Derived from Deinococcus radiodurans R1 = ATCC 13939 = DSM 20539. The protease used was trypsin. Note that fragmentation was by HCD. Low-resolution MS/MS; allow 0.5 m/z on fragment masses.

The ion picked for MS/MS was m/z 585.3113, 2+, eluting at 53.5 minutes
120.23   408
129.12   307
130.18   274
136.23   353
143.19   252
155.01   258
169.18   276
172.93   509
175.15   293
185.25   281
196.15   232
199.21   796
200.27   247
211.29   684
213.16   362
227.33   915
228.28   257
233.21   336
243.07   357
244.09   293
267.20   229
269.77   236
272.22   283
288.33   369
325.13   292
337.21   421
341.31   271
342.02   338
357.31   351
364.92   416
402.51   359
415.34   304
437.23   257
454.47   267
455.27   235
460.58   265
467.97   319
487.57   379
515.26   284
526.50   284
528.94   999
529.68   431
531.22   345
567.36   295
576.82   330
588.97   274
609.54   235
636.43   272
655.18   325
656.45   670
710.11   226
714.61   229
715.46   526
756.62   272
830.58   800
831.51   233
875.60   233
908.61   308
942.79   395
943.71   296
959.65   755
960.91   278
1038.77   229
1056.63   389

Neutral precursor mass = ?
Take the m/z, subtract 1.00728, multiply what remains by 2, and you get 1168.608 Da.

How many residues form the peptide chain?
Residues: 10.

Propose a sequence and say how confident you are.
LPEDEALINR (near certain)

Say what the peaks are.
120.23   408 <unknown>
129.12   307 <unknown>
130.18   274 <unknown>
136.23   353 <unknown>
143.19   252 <unknown>
155.01   258 <unknown>
169.18   276 <unknown>
172.93   509 <unknown>
175.15   293 <y1>
185.25   281 <unknown>
196.15   232 <unknown>
199.21   796 <unknown>
200.27   247 <unknown>
211.29   684 <b2>
213.16   362 <unknown>
227.33   915 <unknown>
228.28   257 <unknown>
233.21   336 <unknown>
243.07   357 <unknown>
244.09   293 <unknown>
267.20   229 <unknown>
269.77   236 <unknown>
272.22   283 <y2-NH3>
288.33   369 <unknown>
325.13   292 <unknown>
337.21   421 <unknown>
341.31   271 <unknown>
342.02   338 <unknown>
357.31   351 <unknown>
364.92   416 <unknown>
402.51   359 <y3>
415.34   304 <unknown>
437.23   257 <b4-H2O>
454.47   267 <unknown>
455.27   235 <unknown>
460.58   265 <unknown>
467.97   319 <unknown>
487.57   379 <unknown>
515.26   284 <unknown>
526.50   284 <unknown>
528.94   999 <y9^2+>
529.68   431 <unknown>
531.22   345 <unknown>
567.36   295 <unknown>
576.82   330 <unknown>
588.97   274 <unknown>
609.54   235 <unknown>
636.43   272 <unknown>
655.18   325 <unknown>
656.45   670 <unknown>
710.11   226 <unknown>
714.61   229 <unknown>
715.46   526 <y6>
756.62   272 <unknown>
830.58   800 <y7>
831.51   233 <y7 isotope>
875.60   233 <unknown>
908.61   308 <unknown>
942.79   395 <unknown>
943.71   296 <unknown>
959.65   755 <y8>
960.91   278 <unknown>
1038.77   229 <unknown>
1056.63   389 <y9>

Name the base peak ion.
Assignment for m/z 528.94: y9^2+, i.e. the last 9 residues (PEDEALINR), charge 2+.